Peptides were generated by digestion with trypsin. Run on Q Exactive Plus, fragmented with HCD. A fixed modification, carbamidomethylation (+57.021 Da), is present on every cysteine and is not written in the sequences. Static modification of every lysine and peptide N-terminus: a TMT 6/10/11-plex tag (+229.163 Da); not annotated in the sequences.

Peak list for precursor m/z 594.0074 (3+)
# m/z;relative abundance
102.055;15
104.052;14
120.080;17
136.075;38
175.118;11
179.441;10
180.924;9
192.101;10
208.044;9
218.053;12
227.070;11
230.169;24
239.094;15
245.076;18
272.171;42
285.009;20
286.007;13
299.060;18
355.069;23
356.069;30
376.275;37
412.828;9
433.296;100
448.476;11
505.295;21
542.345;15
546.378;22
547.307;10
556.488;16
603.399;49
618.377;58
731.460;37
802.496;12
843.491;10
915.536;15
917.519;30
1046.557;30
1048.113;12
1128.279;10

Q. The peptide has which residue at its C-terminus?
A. Lysine, i.e. K.

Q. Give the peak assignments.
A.
y1+ +K	376.28
y2+ +G	433.30
y3+ +L	546.38
y4+ +G	603.40
b3+ +FGA	505.30
b4+ +I	618.38
b5+ +L	731.46
b6+ +A	802.50
b7+ +D	917.52
b8+ +E	1046.56
int(DE)	245.08
imm(E)	102.06
imm(M)	104.05
imm(F)	120.08
whole tag	230.17

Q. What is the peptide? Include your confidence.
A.
#1 FGAILADEMGLGK, very high

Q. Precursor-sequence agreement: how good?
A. A theoretical m/z of 594.0075 puts the error at -0.1 ppm.

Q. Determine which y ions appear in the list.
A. y1, y2, y3 and y4.

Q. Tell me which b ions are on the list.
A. b3, b4, b5, b6, b7 and b8.